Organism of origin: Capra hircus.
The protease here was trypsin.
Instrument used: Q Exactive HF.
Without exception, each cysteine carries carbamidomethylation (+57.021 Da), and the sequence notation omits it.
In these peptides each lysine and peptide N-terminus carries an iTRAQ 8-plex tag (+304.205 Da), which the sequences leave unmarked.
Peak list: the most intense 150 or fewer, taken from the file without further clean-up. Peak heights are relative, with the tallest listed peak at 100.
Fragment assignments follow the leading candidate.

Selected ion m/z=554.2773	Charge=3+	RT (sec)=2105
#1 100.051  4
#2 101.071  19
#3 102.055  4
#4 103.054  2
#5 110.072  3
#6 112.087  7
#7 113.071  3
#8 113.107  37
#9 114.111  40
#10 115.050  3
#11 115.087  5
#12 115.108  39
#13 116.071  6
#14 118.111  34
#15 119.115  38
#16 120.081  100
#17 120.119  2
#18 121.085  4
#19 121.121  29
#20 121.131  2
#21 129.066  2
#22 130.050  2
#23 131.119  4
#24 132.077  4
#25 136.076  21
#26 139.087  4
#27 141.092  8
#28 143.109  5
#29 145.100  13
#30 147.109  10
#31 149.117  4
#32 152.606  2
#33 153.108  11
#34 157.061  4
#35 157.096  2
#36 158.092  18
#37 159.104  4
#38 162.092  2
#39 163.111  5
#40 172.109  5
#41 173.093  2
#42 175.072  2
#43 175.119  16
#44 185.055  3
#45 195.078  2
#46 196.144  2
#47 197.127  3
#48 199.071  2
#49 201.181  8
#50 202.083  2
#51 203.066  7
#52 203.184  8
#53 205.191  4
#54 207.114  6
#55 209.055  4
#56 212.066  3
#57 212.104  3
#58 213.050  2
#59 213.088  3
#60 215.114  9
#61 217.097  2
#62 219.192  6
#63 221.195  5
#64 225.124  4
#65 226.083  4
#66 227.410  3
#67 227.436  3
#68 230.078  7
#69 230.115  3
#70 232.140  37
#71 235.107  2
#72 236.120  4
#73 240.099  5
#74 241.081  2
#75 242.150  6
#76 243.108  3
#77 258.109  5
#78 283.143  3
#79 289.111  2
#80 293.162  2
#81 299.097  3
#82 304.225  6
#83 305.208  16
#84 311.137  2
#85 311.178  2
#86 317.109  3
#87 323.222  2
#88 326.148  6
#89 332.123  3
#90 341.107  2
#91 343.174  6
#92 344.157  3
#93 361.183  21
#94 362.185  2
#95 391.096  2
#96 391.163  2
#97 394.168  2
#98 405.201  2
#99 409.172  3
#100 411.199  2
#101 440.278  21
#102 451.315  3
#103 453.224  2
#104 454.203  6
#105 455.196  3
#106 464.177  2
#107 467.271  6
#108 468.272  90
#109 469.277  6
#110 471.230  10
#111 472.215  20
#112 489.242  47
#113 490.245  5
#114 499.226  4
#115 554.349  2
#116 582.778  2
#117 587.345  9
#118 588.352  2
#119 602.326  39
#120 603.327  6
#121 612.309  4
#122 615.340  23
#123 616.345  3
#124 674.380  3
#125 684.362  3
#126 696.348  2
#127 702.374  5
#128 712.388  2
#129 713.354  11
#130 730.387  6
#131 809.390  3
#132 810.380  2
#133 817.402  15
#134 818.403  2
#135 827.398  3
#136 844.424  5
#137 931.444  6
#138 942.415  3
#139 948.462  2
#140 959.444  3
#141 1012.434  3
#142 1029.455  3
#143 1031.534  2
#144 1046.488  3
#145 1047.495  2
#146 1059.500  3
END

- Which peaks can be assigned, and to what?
  175.119 is y1 | 232.140 is y2 | 361.183 is y3 | 489.242 is y4 | 602.326 is y5 | 730.387 is y6 | 844.424 is y7 | 959.444 is y8 | 1046.488 is y9 | 468.272 is b1 | 615.340 is b2 | 702.374 is b3 | 817.402 is b4 | 931.444 is b5 | 1059.500 is b6 | 158.092 is y1-17 | 215.114 is y2-17 | 343.174 is y3-18 | 344.157 is y3-17 | 471.230 is y4-18 | 472.215 is y4-17 | 236.120 is y4-18^2 | 713.354 is y6-17 | 827.398 is y7-17 | 942.415 is y8-17 | 1029.455 is y9-17 | 684.362 is b3-18 | 440.278 is a1 | 587.345 is a2 | 674.380 is a3 | 175.072 is int SD-28 | 185.055 is int SD-18 | 202.083 is int DN-28 | 203.066 is int SD | 207.114 is int FS-28 | 217.097 is int FS-18 | 230.078 is int DN | 230.115 is int QE-28 | 235.107 is int FS | 240.099 is int QE-18 | 242.150 is int QL | 243.108 is int NQ | 258.109 is int QE | 299.097 is int SDN-18 | 317.109 is int SDN | 464.177 is int FSDN | 101.071 is Q immonium | 102.055 is E immonium | 112.087 is R-17 immonium | 136.076 is Y immonium | 113.107 is reporter | 114.111 is reporter | 115.108 is reporter | 118.111 is reporter | 119.115 is reporter | 120.119 is reporter | 121.121 is reporter | 362.185 is y3 M+1 | 469.277 is b1 M+1 | 490.245 is y4 M+1 | 588.352 is a2 M+1 | 603.327 is y5 M+1 | 616.345 is b2 M+1 | 818.403 is b4 M+1 | 1047.495 is y9 M+1

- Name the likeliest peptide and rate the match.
  #1 YFSDNQLQEGR 99%

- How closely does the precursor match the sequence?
  The calculated m/z equals 554.2793; accordingly, the error equals -3.5 ppm.

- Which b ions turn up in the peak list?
  b1, b2, b3, b4, b5 and b6.